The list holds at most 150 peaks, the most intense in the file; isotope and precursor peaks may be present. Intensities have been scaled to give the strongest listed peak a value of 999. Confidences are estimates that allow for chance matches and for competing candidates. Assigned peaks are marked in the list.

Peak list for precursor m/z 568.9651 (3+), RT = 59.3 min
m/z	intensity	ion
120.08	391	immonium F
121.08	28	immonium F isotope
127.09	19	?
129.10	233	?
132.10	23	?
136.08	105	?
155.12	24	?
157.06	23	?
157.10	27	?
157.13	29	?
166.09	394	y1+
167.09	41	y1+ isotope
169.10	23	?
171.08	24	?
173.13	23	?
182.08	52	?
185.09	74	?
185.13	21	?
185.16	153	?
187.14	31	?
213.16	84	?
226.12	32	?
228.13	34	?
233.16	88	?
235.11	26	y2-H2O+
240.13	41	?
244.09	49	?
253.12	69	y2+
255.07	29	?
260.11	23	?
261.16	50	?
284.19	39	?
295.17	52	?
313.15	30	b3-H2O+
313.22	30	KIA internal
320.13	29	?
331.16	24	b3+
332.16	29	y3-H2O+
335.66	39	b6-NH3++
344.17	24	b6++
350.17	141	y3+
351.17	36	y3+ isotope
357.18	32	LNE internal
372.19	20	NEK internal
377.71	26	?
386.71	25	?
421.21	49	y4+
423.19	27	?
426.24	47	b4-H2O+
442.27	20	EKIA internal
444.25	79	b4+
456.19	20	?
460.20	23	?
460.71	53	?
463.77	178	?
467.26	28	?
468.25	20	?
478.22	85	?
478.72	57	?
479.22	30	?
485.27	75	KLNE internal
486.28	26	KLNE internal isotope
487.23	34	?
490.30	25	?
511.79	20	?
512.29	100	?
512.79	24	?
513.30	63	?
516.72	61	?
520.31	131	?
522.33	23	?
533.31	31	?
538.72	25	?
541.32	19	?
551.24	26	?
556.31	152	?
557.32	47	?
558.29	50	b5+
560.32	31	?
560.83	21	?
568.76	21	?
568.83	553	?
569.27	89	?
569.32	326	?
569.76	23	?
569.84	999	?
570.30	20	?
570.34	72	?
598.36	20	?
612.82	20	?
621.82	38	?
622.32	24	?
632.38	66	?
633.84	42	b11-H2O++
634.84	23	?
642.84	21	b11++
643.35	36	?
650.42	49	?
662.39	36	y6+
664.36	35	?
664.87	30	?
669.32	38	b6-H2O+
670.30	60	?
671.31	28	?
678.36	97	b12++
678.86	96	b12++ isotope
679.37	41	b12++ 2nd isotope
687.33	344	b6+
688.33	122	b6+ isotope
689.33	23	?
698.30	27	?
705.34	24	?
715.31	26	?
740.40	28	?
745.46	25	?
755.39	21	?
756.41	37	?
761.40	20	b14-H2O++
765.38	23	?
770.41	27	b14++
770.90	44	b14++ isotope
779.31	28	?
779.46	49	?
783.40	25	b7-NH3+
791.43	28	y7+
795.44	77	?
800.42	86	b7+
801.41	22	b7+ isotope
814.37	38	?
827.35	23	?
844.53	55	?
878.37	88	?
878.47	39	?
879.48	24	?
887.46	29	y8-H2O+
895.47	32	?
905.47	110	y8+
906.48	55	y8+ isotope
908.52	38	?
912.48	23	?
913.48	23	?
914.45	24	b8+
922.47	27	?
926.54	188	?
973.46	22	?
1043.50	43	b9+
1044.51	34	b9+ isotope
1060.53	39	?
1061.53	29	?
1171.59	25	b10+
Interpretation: SDKLNEINEKIAPSF
Probability correct: 0.99
Modified residues: none
Elemental formula: C75H121N19O26
Calculated monoisotopic mass: 1703.8730 Da
Backbone bonds with an ion: 12 of 14
Observed mass: 1703.873 Da
Order not fixed by the main ion series: S1-K3

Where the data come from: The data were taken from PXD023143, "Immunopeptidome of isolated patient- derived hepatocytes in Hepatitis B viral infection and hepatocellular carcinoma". Species of origin: Homo sapiens. Enzyme field: none; sample not digested. Which instrument and fragmentation? Orbitrap Fusion Lumos and HCD.